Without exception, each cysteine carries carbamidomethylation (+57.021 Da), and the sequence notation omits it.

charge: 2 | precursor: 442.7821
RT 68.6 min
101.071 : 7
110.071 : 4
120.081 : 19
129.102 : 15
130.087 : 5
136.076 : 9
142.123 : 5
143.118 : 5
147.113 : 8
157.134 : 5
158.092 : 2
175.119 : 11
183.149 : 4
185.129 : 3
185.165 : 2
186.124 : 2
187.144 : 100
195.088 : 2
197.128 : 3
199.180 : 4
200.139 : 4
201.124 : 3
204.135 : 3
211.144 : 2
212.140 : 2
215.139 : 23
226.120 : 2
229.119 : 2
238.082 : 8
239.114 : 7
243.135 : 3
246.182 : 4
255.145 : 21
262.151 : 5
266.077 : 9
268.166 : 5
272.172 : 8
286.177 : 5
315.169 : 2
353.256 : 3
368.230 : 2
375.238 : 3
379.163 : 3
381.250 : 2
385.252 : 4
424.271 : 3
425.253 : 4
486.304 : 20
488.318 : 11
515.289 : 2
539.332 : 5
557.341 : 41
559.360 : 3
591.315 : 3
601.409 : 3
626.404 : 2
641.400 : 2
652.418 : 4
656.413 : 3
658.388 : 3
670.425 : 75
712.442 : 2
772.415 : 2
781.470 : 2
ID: TIIATLPR - very high, 99%
Chemical formula: C40H73N11O11 | Calculated mass: 883.5491 Da | Precursor error: +0.6 ppm | Share of listed intensity explained: 64% | Bonds covered: 6 of 7 | Neutral mass: 883.550 Da | Order not fixed by the main ion series: T1-I2
Identified fragments: a2 = 187.144, y6 = 670.425, y5 = 557.341, b2 = 215.139, y2-NH3 = 255.145, y4 = 486.304, y1 = 175.119, y2 = 272.172, y5-H2O = 539.332, int IAT-H2O = 268.166, int IAT = 286.177, int IA-CO = 157.134, y6-H2O = 652.418, y3 = 385.252, int LP-CO = 183.149, int IA = 185.129, b2-H2O = 197.128, int LP = 211.144, y1-NH3 = 158.092, y3-NH3 = 368.230, b4-H2O = 381.250

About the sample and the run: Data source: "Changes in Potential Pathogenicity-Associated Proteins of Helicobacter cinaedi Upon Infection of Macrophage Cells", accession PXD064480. This sample is of Helicobacter cinaedi CCUG 18818 = ATCC BAA-847 origin. Proteome of Helicobacter cinaedi strain BAA-847 was profiled under standard culture conditions and after 24 h infection of M1-type macrophages derived from donor blood, to find proteins linked to pathogenicity and foam cell formation. Proteins were proteolysed with trypsin. Analysis was carried out on Q Exactive HF.